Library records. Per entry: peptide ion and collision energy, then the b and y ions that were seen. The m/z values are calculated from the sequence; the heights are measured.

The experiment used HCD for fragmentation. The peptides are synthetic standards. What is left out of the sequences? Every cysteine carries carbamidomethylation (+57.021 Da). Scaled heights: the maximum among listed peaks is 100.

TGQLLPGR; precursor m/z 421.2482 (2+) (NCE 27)
[159.08, 17] = b2 | [175.12, 6] = y1 | [221.64, 2] = y4^2 | [232.14, 3] = y2 | [287.14, 40] = b3 |
[329.19, 100] = y3 | [342.21, 3] = y6^2 | [400.22, 14] = b4 | [442.28, 65] = y4 | [513.30, 3] = b5 |
[555.36, 80] = y5 | [683.42, 12] = y6 | [740.44, 8] = y7

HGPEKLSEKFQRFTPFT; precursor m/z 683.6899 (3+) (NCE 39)
[120.07, 39] = y1 | [195.09, 100] = b2 | [267.13, 14] = y2 | [331.68, 5] = b6^2 | [364.19, 12] = y3 |
[421.18, 23] = b4 | [503.77, 5] = b9^2 | [549.28, 15] = b5 | [719.38, 7] = b12^2 | [749.39, 5] = b7 |
[768.40, 6] = y6 | [814.94, 3] = y13^2 | [843.44, 4] = b14^2 | [878.44, 8] = b8 | [879.46, 5] = y14^2 |
[896.46, 14] = y7 | [965.50, 3] = b16^2 | [1043.53, 18] = y8 | [1171.63, 6] = y9 | [1300.67, 4] = y10 |
[1387.70, 8] = y11 | [1500.78, 4] = y12

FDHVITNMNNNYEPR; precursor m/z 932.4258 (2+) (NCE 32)
[175.12, 4] = y1 | [272.17, 43] = y2 | [400.16, 100] = b3 | [401.21, 3] = y3 | [499.23, 41] = b4 |
[564.28, 3] = y4 | [612.31, 13] = b5 | [678.32, 3] = y5 | [713.36, 3] = b6 | [792.36, 6] = y6 |
[801.38, 7] = y13^2 | [827.40, 2] = b7 | [906.41, 9] = y7 | [958.45, 2] = b8 | [1037.45, 9] = y8 |
[1151.49, 17] = y9 | [1252.54, 45] = y10 | [1300.57, 2] = b11 | [1365.62, 58] = y11 | [1464.69, 15] = y12

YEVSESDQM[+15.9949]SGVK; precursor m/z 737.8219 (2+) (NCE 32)
[147.11, 4] = y1 | [246.18, 1] = y2 | [293.11, 100] = b2 | [303.20, 4] = y3 | [390.23, 8] = y4 |
[392.18, 8] = b3 | [434.20, 1] = y8^2 | [479.21, 2] = b4 | [537.27, 5] = y5 | [542.23, 2] = y10^2 |
[591.77, 1] = y11^2 | [665.33, 9] = y6 | [780.36, 9] = y7 | [867.39, 28] = y8 | [996.43, 15] = y9 |
[1083.46, 48] = y10 | [1182.53, 24] = y11 | [1311.57, 3] = y12

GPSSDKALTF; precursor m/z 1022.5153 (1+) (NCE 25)
[444.17, 16] = b5 | [572.27, 32] = b6 | [579.35, 14] = y5 | [643.30, 54] = b7 | [694.38, 5] = y6 |
[756.39, 100] = b8 | [781.41, 5] = y7 | [857.44, 71] = b9

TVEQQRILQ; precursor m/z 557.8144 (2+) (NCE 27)
[201.12, 40] = b2 | [330.17, 8] = b3 | [393.24, 3] = y6^2 | [457.76, 10] = y7^2 | [458.22, 3] = b4 |
[507.29, 3] = y8^2 | [529.35, 21] = y4 | [586.28, 5] = b5 | [657.40, 31] = y5 | [785.46, 32] = y6 |
[914.51, 100] = y7

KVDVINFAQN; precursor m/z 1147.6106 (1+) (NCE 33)
[228.17, 5] = b2 | [261.12, 26] = y2 | [332.16, 9] = y3 | [343.20, 44] = b3 | [442.27, 46] = b4 |
[479.22, 10] = y4 | [555.35, 100] = b5 | [593.27, 11] = y5 | [669.39, 38] = b6 | [816.46, 62] = b7 |
[887.50, 65] = b8 | [1015.56, 41] = b9

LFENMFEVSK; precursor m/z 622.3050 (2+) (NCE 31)
[147.11, 7] = y1 | [234.14, 24] = y2 | [261.16, 51] = b2 | [333.21, 23] = y3 | [390.20, 7] = b3 |
[462.26, 19] = y4 | [609.32, 33] = y5 | [635.29, 3] = b5 | [740.36, 20] = y6 | [854.41, 47] = y7 |
[983.45, 100] = y8 | [1130.52, 27] = y9

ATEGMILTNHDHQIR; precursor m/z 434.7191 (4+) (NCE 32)
[173.09, 26] = b2 | [175.12, 29] = y1 | [277.16, 3] = y4^2 | [288.20, 13] = y2 | [334.68, 3] = y5^2 |
[340.84, 2] = y8^3 | [359.16, 7] = b4 | [378.53, 3] = y9^3 | [403.21, 55] = y6^2 | [416.26, 18] = y3 |
[460.23, 35] = y7^2 | [490.20, 5] = b5 | [510.75, 94] = y8^2 | [553.32, 71] = y4 | [567.29, 100] = y9^2 |
[603.28, 1] = b6 | [623.84, 32] = y10^2 | [668.35, 49] = y5 | [689.36, 4] = y11^2 | [717.87, 15] = y12^2 |
[782.39, 1] = y13^2 | [805.41, 23] = y6 | [919.45, 14] = y7 | [1020.50, 17] = y8 | [1133.58, 4] = y9

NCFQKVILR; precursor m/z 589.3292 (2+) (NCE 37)
[175.12, 61] = y1 | [275.08, 74] = b2 | [288.20, 25] = y2 | [314.73, 3] = y5^2 | [378.76, 2] = y6^2 |
[401.29, 54] = y3 | [422.15, 22] = b3 | [452.29, 15] = y7^2 | [500.36, 81] = y4 | [532.31, 41] = y8^2 |
[550.21, 4] = b4 | [628.45, 88] = y5 | [756.51, 83] = y6 | [777.37, 6] = b6 | [890.46, 2] = b7 |
[903.58, 100] = y7 | [1063.61, 5] = y8

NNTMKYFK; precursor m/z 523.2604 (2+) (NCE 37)
[147.11, 100] = y1 | [229.09, 19] = b2 | [294.18, 37] = y2 | [330.14, 10] = b3 | [358.69, 13] = y5^2 |
[409.22, 8] = y6^2 | [457.24, 48] = y3 | [466.24, 8] = y7^2 | [585.34, 21] = y4 | [589.28, 26] = b5 |
[716.38, 73] = y5 | [817.43, 32] = y6 | [899.41, 10] = b7

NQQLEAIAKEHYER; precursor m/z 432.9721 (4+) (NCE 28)
[175.12, 7] = y1 | [234.12, 3] = y3^2 | [243.11, 15] = b2 | [302.65, 4] = y4^2 | [304.16, 5] = y2 |
[311.49, 3] = y7^3 | [349.19, 12] = y8^3 | [367.17, 4] = y5^2 | [371.17, 17] = b3 | [372.86, 16] = y9^3 |
[415.88, 10] = y10^3 | [431.21, 23] = y6^2 | [453.57, 25] = y11^3 | [466.73, 100] = y7^2 | [467.22, 67] = y3 |
[484.25, 17] = b4 | [496.26, 4] = y12^3 | [523.27, 43] = y8^2 | [558.79, 68] = y9^2 | [604.28, 16] = y4 |
[613.29, 6] = b5 | [623.31, 32] = y10^2 | [679.86, 11] = y11^2 | [684.33, 4] = b6 | [733.33, 21] = y5 |
[861.42, 7] = y6 | [932.46, 8] = y7